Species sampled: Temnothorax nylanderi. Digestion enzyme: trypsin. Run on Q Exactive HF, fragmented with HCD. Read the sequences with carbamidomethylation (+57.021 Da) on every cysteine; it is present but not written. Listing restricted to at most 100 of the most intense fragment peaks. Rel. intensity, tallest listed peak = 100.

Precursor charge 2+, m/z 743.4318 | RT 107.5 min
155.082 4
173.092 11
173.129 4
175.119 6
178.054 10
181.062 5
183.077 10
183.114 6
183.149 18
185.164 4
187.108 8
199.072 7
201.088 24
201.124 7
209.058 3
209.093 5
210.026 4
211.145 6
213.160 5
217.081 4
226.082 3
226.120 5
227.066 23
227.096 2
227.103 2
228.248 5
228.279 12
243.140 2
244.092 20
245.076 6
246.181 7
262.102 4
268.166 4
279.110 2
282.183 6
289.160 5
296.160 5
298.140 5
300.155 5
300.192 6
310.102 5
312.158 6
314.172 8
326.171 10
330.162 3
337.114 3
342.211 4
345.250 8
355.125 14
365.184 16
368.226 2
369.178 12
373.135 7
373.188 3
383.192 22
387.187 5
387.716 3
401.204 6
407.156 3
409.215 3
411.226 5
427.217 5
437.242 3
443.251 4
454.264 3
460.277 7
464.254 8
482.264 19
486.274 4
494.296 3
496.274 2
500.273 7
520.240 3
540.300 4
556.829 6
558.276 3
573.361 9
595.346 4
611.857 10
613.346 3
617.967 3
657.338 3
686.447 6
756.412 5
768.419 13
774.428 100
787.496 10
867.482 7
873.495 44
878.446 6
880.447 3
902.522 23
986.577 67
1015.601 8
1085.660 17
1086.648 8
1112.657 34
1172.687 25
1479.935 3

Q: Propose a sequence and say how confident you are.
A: EALSVIVPQFLGGR
Match probability: 0.90

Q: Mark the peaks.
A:
mz,ion
173.09,a2
173.13,internal LS-CO
175.12,y1
183.08,b2-H2O
183.11,internal LS-H2O
185.16,internal VI-CO
187.11,internal SV
201.09,b2
201.12,internal LS
213.16,internal VI
226.12,internal PQ
282.18,internal LSV-H2O
289.16,y3
296.16,b3-H2O
300.19,internal LSV
314.17,b3
373.19,internal PQF
383.19,b4-H2O
387.72,y7^2+
401.20,b4
482.26,b5-H2O
486.27,internal PQFL
500.27,b5
595.35,b6-H2O
774.43,y7
873.50,y8
986.58,y9
1085.66,y10
1172.69,y11
Probable co-eluting peptide: EDQPIDTLLDVVK (2+, m/z 742.89): b2 245.08, y2 246.18, y3 345.25, b3 373.14, y4 460.28, y5 573.36, y6 686.45, y7 787.50, y8 902.52, y9 1015.60, y10 1112.66